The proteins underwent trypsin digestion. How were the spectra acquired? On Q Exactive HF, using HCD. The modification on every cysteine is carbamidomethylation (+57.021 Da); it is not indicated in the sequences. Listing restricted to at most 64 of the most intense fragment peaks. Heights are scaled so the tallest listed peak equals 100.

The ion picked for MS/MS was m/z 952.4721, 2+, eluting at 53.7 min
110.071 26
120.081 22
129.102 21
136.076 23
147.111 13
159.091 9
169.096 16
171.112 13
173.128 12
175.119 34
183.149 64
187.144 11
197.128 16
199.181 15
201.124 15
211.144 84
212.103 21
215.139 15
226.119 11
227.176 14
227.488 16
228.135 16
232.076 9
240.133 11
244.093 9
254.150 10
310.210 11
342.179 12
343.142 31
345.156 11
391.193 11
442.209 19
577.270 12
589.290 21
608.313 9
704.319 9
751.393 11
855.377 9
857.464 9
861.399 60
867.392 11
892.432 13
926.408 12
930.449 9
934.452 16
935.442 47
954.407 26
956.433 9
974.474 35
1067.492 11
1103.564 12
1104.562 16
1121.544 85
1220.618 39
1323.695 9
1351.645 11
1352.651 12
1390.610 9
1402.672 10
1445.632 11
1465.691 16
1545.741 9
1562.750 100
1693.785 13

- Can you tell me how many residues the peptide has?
  The peptide is 17 residues long.

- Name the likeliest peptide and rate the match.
  * PIMPNMVFIGGINCANR - 99%

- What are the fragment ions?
  1562.75  y14
1121.54  y10
211.14  b2
183.15  a2
861.40  y8
1220.62  y11
974.47  y9
175.12  y1
343.14  internal MPN
120.08  immonium F
212.10  internal PN
442.21  internal PNMV
1465.69  y13
228.14  internal IN
171.11  internal IG
1693.79  y15
342.18  b3
1352.65  y12 13C
345.16  internal NMV
1351.65  y12
1545.74  y14-NH3
930.45  b8

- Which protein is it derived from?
  glucuronosyltransferase (UGT1A6, A0AAA9T4Q6), residues 288 to 304.